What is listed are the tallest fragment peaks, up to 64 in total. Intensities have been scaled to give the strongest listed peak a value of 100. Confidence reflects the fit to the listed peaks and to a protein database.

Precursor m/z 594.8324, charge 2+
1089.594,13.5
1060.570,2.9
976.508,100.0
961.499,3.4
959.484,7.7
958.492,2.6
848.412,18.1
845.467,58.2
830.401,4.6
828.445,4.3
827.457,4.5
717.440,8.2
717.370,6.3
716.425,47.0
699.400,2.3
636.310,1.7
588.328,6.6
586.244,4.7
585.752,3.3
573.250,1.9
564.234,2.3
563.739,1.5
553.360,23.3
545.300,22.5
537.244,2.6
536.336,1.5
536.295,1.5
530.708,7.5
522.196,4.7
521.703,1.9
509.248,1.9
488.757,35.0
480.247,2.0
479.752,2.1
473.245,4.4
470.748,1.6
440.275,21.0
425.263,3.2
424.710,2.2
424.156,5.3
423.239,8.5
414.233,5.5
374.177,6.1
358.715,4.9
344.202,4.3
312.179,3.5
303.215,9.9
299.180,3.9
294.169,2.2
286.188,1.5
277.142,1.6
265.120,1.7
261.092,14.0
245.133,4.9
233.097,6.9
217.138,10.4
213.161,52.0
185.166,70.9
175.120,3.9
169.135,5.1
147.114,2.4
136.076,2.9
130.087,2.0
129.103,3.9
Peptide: VLMEYIHRK
Certainty: very high
Calculated monoisotopic mass: 1187.6485 Da | Matched intensity: 84% | From protein: Ribosomal protein L19 (LOC113496638, A0A7E5VTX2) | Position in protein: 137-145 | Taxon: Trichoplusia ni | Observed mass: 1187.650 Da
Peak assignments:
* 129.103 = y1-H2O
* 130.087 = y1-NH3
* 136.076 = immonium Y
* 147.114 = y1
* 185.166 = a2
* 213.161 = b2
* 217.138 = int(LM-CO)
* 233.097 = int(ME-CO)
* 245.133 = int(LM)
* 261.092 = int(ME)
* 286.188 = y2-NH3
* 294.169 = int(HR)
* 303.215 = y2
* 344.202 = b3
* 358.715 = y5++
* 374.177 = int(LME)
* 414.233 = y6-H2O++
* 423.239 = y6++
* 424.156 = int(MEY)
* 440.275 = y3
* 473.245 = b4
* 479.752 = y7-H2O++
* 480.247 = y7-NH3++
* 488.757 = y7++
* 536.295 = y8-H2O++
* 536.336 = y4-NH3
* 537.244 = int(LMEY)
* 545.300 = y8++
* 553.360 = y4
* 636.310 = b5
* 699.400 = y5-NH3
* 716.425 = y5
* 827.457 = y6-H2O
* 828.445 = y6-NH3
* 845.467 = y6
* 958.492 = y7-H2O
* 959.484 = y7-NH3
* 976.508 = y7
* 1089.594 = y8

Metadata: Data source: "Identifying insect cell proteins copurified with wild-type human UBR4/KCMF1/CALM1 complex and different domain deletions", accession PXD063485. The sample originates from Trichoplusia ni. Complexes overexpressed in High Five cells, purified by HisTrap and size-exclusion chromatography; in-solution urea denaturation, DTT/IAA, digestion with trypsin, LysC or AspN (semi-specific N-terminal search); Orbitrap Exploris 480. Experimental condition: strain: High Five cells; material: purified recombinant human UBR4/KCMF1/CALM1 complex with copurified insect proteins; extract: HisTrap affinity and size-exclusion purification. Protein digestion was performed with trypsin. The mass spectrometer used was Orbitrap Exploris 480, with HCD as the fragmentation method.